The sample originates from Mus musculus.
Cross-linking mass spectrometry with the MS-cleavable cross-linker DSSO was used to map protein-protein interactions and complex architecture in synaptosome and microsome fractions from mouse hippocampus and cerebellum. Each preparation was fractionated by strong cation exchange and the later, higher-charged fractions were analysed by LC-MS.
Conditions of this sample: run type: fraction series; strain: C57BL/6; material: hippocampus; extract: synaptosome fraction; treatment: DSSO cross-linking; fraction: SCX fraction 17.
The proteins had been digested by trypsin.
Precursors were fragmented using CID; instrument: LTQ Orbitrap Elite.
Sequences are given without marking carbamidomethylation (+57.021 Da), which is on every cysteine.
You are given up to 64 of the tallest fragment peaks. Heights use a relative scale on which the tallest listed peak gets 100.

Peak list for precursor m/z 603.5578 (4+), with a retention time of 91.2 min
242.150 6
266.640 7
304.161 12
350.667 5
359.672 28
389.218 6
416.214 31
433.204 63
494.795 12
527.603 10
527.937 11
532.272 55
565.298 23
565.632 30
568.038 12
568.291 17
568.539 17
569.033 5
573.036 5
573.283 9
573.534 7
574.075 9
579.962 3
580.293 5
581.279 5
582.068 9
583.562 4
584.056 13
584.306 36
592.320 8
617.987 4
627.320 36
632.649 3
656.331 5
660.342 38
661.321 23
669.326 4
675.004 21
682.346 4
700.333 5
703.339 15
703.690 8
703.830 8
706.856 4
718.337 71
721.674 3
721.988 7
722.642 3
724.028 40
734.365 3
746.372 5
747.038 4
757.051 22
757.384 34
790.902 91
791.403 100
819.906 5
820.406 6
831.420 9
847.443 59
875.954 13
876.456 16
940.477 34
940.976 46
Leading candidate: AAVFGAPGHALHPGEPALGEVEER [0.99]
Modifications: none
Theoretical neutral mass: 2410.2030 Da
Precursor mass error: -0.4 ppm
Cleavages seen: 12 of 23
Protein: Microtubule-associated protein 1A (Map1a, Q9QYR6)
Neutral mass: 2410.202 Da
Order taken from the database: G5-H12, P13-E15, P16-A17
Ion assignments:
242.15,b3
266.64,y4++
304.16,y2
350.67,y6-H2O++
359.67,y6++
389.22,b4
416.21,y7++
433.20,y3
527.60,b17+++
527.94,b17+++ iso1
532.27,y4
565.30,b12++
568.04,y22++++
568.29,y22++++ iso1
568.54,y22++++ iso2
584.31,b19+++
627.32,b20+++
660.34,b21+++
661.32,y5
675.00,y20+++
706.86,b15++
718.34,y6
724.03,y21+++
746.37,b23+++
757.05,y22+++
757.38,y22+++ iso1
790.90,b17++
791.40,b17++ iso1
831.42,y7
847.44,b18++
875.95,b19++
876.46,b19++ iso1
940.48,b20++
940.98,b20++ iso1